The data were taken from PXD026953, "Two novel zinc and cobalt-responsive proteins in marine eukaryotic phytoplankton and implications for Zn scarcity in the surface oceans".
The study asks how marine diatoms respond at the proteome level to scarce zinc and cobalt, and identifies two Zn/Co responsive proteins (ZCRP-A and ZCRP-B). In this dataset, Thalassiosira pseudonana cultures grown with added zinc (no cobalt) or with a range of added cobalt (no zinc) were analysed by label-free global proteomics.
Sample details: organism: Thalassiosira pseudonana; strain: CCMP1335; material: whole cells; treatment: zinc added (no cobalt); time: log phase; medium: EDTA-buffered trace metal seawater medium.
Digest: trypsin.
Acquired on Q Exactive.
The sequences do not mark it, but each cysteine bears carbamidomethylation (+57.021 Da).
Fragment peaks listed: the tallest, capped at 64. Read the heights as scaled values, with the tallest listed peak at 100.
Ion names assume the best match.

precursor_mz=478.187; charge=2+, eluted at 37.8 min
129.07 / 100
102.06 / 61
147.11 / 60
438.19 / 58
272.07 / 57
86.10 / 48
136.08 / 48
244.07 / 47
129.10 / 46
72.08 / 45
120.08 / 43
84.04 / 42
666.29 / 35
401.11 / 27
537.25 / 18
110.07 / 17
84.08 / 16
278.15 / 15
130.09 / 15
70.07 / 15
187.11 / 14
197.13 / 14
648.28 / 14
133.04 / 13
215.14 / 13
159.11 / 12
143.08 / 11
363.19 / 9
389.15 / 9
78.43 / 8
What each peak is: y1 +K at 147.11 | y2 +M at 278.15 | y3 +C at 438.19 | y4 +V at 537.25 | y5 +E at 666.29 | y1-H2O at 129.10 | y1-NH3 at 130.09 | y5-H2O at 648.28 | b2-H2O at 272.07 | b3-H2O at 401.11 | a1 at 102.06 | int(CEV) at 389.15 | Imm-V at 72.08 | Imm-E-H2O at 84.04 | Imm-K-NH3 at 84.08 | Imm-C(cam) at 133.04
Possible peptides:
1. ECEVCMK	99%
Modifications: only the fixed ones; Explained intensity: 57%; Backbone bonds with an ion: 5 of 6; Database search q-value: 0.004; Protein match: Mesencephalic astrocyte-derived neurotrophic factor homolog (THAPSDRAFT_21600, B8BWT8); Residues: 25-31; Neutral mass: 954.359 Da